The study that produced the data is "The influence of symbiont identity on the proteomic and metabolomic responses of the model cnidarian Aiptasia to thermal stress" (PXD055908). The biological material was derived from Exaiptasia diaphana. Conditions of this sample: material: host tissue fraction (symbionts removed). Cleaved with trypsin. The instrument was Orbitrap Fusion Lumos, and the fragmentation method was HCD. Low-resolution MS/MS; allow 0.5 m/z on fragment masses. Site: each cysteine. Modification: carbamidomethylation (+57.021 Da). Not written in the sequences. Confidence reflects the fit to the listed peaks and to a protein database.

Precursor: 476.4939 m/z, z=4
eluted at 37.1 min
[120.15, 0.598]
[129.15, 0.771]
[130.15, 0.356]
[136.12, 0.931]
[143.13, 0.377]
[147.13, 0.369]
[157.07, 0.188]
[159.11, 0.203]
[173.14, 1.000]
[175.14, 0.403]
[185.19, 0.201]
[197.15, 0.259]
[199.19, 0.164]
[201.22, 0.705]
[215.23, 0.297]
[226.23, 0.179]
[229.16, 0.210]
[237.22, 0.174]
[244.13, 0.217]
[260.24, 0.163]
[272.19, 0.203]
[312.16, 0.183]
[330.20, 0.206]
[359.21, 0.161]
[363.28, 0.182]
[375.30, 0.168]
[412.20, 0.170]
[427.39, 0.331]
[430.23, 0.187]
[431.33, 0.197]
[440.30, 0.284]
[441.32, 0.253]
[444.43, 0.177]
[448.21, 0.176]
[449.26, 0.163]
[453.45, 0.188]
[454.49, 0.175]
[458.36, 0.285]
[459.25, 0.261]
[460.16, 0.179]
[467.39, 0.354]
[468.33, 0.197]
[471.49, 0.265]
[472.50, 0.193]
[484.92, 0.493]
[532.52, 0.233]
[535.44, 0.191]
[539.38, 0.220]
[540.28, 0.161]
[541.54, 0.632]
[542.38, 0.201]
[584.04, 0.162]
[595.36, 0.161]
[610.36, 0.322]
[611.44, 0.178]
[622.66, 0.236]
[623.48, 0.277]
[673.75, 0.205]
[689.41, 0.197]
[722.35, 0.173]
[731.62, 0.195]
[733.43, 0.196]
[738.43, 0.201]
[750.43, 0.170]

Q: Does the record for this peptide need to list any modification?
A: No modifications to list.

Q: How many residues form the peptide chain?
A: 16 residues long.

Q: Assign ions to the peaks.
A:
175.14 y1 +R
312.16 y2 +H
440.30 y3 +Q
539.38 y4 +V
610.36 y5 +A
738.43 y6 +K
427.39 y7++ +D
484.92 y8++ +D
541.54 y9++ +L
201.22 b2 +TV
330.20 b3 +E
173.14 a2
136.12 Imm-Y

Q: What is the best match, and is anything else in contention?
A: TVELDTYLDDKAVQHR (prob. 0.99)